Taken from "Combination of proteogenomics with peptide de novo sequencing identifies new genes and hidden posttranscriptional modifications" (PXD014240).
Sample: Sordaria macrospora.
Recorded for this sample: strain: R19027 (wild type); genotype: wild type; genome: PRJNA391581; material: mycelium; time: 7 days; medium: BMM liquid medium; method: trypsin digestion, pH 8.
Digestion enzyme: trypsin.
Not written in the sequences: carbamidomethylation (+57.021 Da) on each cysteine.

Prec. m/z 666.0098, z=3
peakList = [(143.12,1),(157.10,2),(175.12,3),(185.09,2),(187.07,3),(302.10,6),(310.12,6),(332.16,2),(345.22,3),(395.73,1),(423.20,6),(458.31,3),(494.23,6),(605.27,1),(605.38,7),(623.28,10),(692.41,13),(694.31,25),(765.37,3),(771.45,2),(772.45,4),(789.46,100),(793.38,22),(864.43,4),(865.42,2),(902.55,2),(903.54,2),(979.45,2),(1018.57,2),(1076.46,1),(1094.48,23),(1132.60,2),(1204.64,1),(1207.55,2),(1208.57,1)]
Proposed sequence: DGHLAEAVADDIPSFIGLR (confidence 0.99)
Modifications: none; Elemental formula: C88H138N24O29; Precursor mass error: +0.7 ppm; Bond coverage: 15 of 18; Protein: Vps41 beta-propeller domain-containing protein (SMACR_07507, A0A8S8ZB61); Location: 920-938; Species: Sordaria macrospora; Measured neutral mass: 1995.008 Da; Stretches of unproven order: D1-H3, G17-L18
Fragment annotation:
mz,ion
175.12,y1
345.22,y3
458.31,y4
605.38,y5
692.41,y6
789.46,y7
902.55,y8
1132.60,y10
310.12,b3
423.20,b4
494.23,b5
623.28,b6
694.31,b7
793.38,b8
864.43,b9
979.45,b10
1094.48,b11
1207.55,b12
771.45,y7-H2O
605.27,b6-H2O
1076.46,b11-H2O
157.10,internal-PS-CO
185.09,internal-PS
187.07,internal-AD
302.10,internal-ADD
332.16,internal-PSF